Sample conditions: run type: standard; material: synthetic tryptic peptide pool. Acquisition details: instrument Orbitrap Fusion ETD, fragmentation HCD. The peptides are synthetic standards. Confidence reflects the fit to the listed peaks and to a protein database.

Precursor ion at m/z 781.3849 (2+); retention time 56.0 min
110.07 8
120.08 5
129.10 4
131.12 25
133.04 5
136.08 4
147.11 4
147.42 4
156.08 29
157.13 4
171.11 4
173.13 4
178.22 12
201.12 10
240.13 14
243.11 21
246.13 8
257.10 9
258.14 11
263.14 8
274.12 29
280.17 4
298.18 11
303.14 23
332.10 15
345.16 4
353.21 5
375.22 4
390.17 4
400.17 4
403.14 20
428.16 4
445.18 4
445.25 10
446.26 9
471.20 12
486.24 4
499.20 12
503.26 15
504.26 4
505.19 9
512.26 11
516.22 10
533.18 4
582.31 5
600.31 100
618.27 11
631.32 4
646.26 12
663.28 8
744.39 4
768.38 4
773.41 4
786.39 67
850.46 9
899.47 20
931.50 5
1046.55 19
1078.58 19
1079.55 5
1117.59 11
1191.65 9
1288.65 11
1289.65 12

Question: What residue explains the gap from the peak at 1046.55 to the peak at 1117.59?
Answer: The residue matching the gap of 71.04 is alanine (A), residue mass 71.04.

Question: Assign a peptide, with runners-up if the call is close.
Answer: LC[Carbamidomethyl]GNAFIWPSLFH
Posterior probability: 99%
Alternative assignments: none in contention

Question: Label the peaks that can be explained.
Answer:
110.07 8 Imm-H
120.08 5 Imm-F
129.10 4 ?
131.12 25 ?
133.04 5 Imm-C(cam)
136.08 4 ?
147.11 4 ?
147.42 4 ?
156.08 29 y1
157.13 4 ?
171.11 4 ?
173.13 4 internal SL-CO
178.22 12 ?
201.12 10 internal SL
240.13 14 ?
243.11 21 ?
246.13 8 a2
257.10 9 ?
258.14 11 ?
263.14 8 ?
274.12 29 b2
280.17 4 internal PSL-H2O
298.18 11 internal PSL
303.14 23 y2
332.10 15 internal C[Carbamidomethyl]GN
345.16 4 ?
353.21 5 ?
375.22 4 ?
390.17 4 internal GNAF
400.17 4 ?
403.14 20 internal C[Carbamidomethyl]GNA
428.16 4 b4-NH3
445.18 4 b4
445.25 10 internal PSLF
446.26 9 ?
471.20 12 ?
486.24 4 ?
499.20 12 b5-NH3
503.26 15 y4
504.26 4 y4+i
505.19 9 ?
512.26 11 ?
516.22 10 b5
533.18 4 ?
582.31 5 y5-H2O
600.31 100 y5
618.27 11 ?
631.32 4 ?
646.26 12 b6-NH3
663.28 8 b6
744.39 4 ?
768.38 4 y6-H2O
773.41 4 ?
786.39 67 y6
850.46 9 ?
899.47 20 y7
931.50 5 ?
1046.55 19 y8
1078.58 19 ?
1079.55 5 ?
1117.59 11 y9
1191.65 9 ?
1288.65 11 y11
1289.65 12 y11+i